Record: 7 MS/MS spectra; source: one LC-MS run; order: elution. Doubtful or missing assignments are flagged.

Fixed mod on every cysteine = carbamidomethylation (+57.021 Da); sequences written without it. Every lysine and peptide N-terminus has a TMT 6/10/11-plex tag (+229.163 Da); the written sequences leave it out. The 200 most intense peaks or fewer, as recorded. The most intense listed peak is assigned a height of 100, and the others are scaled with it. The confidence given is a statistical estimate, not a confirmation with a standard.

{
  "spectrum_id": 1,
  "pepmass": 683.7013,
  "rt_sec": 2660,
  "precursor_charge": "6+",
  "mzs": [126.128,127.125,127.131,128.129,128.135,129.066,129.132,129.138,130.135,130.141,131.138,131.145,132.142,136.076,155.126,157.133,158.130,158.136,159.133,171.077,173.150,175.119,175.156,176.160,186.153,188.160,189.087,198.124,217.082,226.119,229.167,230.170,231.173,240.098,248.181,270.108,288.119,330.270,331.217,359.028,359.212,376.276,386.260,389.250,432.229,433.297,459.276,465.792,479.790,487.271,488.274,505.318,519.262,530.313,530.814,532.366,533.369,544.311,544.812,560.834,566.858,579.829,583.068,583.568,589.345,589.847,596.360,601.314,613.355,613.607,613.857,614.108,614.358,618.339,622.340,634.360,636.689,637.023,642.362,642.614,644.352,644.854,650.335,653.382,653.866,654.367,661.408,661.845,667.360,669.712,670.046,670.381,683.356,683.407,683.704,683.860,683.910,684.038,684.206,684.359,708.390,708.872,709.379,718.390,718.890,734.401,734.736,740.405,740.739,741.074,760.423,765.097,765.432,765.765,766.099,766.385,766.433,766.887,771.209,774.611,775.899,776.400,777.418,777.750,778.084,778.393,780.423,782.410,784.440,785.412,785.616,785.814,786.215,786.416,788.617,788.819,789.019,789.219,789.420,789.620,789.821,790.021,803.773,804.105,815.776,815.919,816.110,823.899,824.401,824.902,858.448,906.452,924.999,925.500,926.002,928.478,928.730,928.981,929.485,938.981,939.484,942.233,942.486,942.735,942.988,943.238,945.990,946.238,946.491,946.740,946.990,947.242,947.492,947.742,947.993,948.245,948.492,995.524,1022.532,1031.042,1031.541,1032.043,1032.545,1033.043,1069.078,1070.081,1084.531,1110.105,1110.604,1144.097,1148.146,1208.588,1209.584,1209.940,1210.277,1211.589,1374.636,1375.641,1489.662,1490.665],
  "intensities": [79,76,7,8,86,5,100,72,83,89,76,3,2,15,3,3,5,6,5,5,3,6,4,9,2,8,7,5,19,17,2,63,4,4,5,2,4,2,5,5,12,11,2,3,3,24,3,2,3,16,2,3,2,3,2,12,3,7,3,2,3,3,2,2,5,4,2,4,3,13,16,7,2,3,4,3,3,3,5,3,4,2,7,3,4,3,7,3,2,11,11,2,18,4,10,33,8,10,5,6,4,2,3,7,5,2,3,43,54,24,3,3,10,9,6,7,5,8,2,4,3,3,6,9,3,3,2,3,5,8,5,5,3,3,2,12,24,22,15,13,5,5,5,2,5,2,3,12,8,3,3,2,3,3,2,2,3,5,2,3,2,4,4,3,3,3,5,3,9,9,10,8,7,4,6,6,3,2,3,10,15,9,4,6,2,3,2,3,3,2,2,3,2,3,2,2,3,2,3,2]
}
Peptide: no confident match

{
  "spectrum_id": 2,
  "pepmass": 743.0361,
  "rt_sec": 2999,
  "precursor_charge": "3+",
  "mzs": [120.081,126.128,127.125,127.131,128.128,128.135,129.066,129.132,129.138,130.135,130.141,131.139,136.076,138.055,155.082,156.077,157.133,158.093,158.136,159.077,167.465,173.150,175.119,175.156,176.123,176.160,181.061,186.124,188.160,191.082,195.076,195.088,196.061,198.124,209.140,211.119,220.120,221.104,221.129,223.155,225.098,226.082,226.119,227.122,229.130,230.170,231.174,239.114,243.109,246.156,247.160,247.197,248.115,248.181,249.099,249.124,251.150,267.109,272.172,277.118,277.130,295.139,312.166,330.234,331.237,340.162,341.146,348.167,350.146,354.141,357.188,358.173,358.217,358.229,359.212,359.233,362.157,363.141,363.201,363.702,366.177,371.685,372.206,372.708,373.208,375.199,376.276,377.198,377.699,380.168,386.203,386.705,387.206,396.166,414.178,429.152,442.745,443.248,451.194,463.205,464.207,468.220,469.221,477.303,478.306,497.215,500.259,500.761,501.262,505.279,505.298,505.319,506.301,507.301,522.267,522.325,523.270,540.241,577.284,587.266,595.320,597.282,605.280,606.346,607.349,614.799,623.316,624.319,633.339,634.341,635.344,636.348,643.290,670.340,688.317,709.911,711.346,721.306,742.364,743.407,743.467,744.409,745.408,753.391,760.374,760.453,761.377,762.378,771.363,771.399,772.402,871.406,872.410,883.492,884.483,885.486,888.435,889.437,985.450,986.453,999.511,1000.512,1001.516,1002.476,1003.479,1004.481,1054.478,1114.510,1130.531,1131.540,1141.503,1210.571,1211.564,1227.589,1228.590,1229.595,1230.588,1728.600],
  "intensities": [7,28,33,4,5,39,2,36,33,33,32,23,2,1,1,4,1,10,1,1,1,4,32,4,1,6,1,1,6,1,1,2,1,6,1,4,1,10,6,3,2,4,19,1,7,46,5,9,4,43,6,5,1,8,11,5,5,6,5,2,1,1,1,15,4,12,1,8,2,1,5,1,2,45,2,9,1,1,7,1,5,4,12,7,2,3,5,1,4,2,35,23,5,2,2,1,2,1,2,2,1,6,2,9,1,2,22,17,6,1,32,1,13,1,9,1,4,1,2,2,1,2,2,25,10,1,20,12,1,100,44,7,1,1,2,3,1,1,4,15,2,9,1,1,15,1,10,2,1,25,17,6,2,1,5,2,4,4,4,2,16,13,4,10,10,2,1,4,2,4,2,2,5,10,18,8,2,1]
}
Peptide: QFEHLDPQNQHTFEAR at M+1
Est. probability: 0.90
Other contenders: none found
Explained intensity: 88%
Explained peaks:
y1 175.119
y2 246.156
y3 375.199
y4 522.267
y5 623.316
y6 760.374
y7 888.435
y8 1002.476
y9 1130.531
y10 1227.589
b1 358.229
b2 505.298
b3 634.341
b4 771.399
b4++ 386.203
b5 884.483
b5++ 442.745
b6 999.511
b6++ 500.259
y1-NH3 158.093
y2-NH3 229.130
y3-H2O 357.188
y3-NH3 358.173
y6-H2O++ 371.685
y7-NH3 871.406
y8-NH3 985.450
y10-NH3 1210.571
b4-H2O 753.391
b4-H2O++ 377.198
a1 330.234
a2 477.303
a3 606.346
a4 743.407
internal PQ-CO 198.124
internal HT-CO 211.119
internal HT-H2O 221.104
internal TF-CO 221.129
internal HL-CO 223.155
internal PQ 226.119
internal HT 239.114
internal QN 243.109
internal EH-H2O 249.099
internal TF 249.124
internal HL 251.150
internal EH 267.109
internal FE 277.118
internal PQN 340.162
internal DPQ 341.146
internal HLD 366.177
internal NQH 380.168
internal FEH-H2O 396.166
internal FEH 414.178
internal PQNQ 468.220
internal PQNQH 605.280
imm(F) 120.081
intact tag 230.170
reporter 126.128
reporter 127.125
reporter 127.131
reporter 128.128
reporter 128.135
reporter 129.132
reporter 129.138
reporter 130.135
reporter 130.141
reporter 131.139
y1 isotope 176.123
internal PQ isotope 227.122
intact tag isotope 231.174
y2 isotope 247.160
a1 isotope 331.237
b1 isotope 359.233
b4-H2O++ isotope 377.699
b4++ isotope 386.705
b4++ 2nd isotope 387.206
b5++ isotope 443.248
internal PQNQ isotope 469.221
a2 isotope 478.306
b6++ isotope 500.761
b6++ 2nd isotope 501.262
b2 isotope 506.301
b2 2nd isotope 507.301
y4 isotope 523.270
a3 isotope 607.349
y5 isotope 624.319
b3 isotope 635.344
b3 2nd isotope 636.348
a4 isotope 744.409
a4 2nd isotope 745.408
y6 isotope 761.377
y6 2nd isotope 762.378
b4 isotope 772.402
y7-NH3 isotope 872.410
b5 isotope 885.486
y7 isotope 889.437
y8-NH3 isotope 986.453
b6 isotope 1000.512
b6 2nd isotope 1001.516
y8 isotope 1003.479
y8 2nd isotope 1004.481
y9 isotope 1131.540
y10-NH3 isotope 1211.564
y10 isotope 1228.590
y10 2nd isotope 1229.595
y10 3rd isotope 1230.588

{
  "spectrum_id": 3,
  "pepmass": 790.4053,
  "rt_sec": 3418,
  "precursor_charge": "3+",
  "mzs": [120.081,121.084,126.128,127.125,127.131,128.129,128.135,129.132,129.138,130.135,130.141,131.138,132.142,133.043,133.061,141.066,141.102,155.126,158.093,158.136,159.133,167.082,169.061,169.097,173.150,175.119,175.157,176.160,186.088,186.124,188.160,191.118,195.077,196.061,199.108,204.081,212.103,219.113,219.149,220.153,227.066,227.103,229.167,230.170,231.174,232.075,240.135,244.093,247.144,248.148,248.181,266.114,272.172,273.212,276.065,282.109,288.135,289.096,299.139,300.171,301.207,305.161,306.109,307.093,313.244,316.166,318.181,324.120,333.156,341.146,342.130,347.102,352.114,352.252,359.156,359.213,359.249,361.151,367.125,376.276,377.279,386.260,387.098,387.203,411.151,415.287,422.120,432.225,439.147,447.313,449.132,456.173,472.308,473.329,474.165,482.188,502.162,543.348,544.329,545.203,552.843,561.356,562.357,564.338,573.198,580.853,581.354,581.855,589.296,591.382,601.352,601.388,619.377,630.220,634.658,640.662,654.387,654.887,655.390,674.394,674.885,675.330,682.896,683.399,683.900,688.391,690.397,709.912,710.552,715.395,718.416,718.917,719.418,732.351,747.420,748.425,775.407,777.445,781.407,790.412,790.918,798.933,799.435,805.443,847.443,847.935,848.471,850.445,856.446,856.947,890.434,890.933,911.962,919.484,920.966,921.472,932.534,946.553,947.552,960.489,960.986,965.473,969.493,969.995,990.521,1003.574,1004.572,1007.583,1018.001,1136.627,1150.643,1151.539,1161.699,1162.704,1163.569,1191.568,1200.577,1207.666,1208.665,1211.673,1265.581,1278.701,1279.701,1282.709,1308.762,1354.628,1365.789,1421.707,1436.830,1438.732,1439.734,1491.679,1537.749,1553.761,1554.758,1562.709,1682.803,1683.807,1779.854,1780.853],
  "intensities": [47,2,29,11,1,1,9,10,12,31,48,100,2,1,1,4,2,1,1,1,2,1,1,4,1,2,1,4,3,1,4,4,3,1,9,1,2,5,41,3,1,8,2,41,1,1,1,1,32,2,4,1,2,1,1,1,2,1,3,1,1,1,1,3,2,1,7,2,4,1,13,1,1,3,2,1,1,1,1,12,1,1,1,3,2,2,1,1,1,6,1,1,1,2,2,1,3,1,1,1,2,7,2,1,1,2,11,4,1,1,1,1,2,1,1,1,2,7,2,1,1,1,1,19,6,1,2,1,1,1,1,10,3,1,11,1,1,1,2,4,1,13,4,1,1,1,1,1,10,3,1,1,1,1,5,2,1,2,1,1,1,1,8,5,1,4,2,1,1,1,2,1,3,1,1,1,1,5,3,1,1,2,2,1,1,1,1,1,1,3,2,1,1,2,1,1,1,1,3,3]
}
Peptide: none found

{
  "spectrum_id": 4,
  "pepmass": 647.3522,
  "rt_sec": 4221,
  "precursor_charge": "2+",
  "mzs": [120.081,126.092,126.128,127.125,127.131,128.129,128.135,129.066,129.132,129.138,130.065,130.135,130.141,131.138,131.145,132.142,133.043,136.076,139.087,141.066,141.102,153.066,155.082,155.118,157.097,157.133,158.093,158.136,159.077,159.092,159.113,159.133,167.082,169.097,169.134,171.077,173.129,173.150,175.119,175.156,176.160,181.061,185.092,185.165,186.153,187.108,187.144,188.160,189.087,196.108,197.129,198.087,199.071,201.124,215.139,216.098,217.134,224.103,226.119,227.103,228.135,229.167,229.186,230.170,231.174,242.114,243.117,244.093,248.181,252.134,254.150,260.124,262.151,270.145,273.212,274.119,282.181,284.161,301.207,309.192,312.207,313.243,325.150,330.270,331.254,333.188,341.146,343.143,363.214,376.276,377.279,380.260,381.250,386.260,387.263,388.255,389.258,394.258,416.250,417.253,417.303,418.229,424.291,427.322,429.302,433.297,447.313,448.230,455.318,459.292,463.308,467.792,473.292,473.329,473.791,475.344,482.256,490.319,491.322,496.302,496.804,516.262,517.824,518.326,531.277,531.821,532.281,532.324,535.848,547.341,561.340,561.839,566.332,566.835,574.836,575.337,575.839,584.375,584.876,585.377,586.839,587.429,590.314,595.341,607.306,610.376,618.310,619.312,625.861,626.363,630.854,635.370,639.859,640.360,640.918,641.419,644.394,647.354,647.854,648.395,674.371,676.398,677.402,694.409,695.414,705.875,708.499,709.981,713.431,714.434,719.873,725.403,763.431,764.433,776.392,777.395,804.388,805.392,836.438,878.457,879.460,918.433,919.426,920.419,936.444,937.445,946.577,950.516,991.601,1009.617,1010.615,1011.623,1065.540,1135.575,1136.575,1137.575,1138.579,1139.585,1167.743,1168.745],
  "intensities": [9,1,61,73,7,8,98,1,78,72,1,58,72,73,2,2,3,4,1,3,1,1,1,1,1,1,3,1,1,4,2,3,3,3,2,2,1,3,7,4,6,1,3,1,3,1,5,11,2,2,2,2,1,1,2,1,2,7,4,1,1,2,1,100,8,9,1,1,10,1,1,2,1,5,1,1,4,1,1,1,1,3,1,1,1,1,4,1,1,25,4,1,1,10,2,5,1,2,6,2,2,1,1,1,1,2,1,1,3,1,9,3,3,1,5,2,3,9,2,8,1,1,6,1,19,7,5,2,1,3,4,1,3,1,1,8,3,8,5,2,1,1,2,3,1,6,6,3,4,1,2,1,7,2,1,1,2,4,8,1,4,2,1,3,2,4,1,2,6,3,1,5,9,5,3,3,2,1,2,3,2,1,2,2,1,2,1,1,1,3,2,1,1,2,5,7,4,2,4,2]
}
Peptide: not identified

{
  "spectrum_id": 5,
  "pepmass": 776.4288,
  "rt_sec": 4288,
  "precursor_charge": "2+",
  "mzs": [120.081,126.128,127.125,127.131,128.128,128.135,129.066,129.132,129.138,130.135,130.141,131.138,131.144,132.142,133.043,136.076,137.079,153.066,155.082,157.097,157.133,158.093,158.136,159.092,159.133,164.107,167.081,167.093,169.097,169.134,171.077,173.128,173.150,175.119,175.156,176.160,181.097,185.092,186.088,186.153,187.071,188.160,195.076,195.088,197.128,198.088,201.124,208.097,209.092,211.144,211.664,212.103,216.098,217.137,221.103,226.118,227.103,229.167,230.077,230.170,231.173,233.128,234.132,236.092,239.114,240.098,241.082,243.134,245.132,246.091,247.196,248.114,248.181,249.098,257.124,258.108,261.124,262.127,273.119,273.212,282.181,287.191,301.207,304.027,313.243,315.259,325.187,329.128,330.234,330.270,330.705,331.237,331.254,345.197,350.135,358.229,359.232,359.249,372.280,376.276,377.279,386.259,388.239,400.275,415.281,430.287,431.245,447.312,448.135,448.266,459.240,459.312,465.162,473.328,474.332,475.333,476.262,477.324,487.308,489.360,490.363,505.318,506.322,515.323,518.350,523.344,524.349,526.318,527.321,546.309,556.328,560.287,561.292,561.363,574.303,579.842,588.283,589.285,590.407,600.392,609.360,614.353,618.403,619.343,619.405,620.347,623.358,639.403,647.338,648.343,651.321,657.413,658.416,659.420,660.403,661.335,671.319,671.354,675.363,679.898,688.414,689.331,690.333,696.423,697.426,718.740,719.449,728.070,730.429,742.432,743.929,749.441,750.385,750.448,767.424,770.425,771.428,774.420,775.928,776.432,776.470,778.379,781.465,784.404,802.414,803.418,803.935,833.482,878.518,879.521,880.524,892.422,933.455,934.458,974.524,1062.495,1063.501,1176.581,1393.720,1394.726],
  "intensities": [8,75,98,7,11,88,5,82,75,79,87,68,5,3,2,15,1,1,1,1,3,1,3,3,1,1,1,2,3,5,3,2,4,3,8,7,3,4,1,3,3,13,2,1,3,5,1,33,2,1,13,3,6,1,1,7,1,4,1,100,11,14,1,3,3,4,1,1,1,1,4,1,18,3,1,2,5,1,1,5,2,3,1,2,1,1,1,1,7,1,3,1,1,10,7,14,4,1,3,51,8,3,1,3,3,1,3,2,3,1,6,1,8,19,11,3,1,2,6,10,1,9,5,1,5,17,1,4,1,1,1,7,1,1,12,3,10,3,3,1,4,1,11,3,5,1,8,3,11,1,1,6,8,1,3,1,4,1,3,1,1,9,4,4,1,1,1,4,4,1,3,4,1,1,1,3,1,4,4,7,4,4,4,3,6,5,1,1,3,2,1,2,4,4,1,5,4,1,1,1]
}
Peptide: not identified

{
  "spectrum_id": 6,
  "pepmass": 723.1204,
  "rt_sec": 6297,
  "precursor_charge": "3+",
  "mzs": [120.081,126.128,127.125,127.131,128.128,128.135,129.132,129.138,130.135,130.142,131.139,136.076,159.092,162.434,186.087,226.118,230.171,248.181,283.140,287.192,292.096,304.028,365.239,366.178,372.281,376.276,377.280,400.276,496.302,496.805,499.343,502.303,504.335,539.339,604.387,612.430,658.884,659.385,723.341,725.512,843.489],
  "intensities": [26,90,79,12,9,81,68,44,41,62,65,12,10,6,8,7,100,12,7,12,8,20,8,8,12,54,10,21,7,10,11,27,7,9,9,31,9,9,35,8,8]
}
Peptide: no peptide assigned

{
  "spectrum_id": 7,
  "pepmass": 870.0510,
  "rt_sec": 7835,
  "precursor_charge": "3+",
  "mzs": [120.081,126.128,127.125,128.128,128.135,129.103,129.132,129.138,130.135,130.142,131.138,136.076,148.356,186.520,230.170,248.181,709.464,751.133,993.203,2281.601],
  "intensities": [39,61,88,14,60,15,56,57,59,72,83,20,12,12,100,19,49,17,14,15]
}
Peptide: no peptide assigned

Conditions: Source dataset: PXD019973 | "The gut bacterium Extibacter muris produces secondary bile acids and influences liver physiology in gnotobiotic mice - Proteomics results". The sample was taken from Mus musculus. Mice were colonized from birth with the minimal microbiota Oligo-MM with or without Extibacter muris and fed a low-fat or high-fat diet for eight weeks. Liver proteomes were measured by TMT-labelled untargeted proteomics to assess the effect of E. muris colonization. Liver lysed in urea/CHAPS buffer, desalted, TMT-10-plex labelled; nano-UPLC (C18, 150 min gradient) on Q Exactive HF; search against mouse UniProt in ProteomeDiscoverer 2.2. The sample: material: liver. Enzyme used for proteolysis: trypsin. Measurements were performed with Q Exactive HF as the instrument.